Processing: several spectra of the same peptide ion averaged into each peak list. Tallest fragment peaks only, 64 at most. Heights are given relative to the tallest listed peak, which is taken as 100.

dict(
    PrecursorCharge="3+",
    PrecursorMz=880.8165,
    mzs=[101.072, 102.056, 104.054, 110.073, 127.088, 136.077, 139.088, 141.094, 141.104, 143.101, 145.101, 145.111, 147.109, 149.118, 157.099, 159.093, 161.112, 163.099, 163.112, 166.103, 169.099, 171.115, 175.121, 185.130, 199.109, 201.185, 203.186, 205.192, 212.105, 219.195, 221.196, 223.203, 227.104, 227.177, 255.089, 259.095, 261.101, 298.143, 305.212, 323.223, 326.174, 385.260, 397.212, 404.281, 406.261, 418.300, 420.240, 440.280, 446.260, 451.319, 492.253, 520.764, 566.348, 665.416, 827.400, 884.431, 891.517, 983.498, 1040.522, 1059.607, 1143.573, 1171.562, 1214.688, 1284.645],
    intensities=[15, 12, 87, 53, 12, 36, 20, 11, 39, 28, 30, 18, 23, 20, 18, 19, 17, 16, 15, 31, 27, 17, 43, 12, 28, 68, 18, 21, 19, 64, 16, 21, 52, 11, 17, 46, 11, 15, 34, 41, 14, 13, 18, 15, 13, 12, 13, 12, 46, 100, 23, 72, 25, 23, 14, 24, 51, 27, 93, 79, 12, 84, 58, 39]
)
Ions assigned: 102.056 [imm. E]; 104.054 [imm. M]; 298.143 [int. APE]; 305.212 [intact tag]; 326.174 [int. PEV]; 397.212 [int. APEV]; 406.261 [b1+]; 446.260 [y5++]; 451.319 [y1+]; 566.348 [y2+]; 665.416 [y3+]; 827.400 [b4+]; 884.431 [b5+]; 891.517 [y5+]; 983.498 [b6+]; 1040.522 [b7+]; 1059.607 [y7+]; 1143.573 [a8+]; 1171.562 [b8+]; 1284.645 [b9+]
Top candidate: (itraq8)-TFNC(cam)GVGMIIALPAPEVDK(itraq8), very high, 99%
From protein: Phosphoribosylformylglycinamidine cyclo-ligase (purM, P08178) | Location: 297-315 | Organism: Escherichia coli

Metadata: The sample is from Escherichia coli. Ion dissociation was performed by HCD.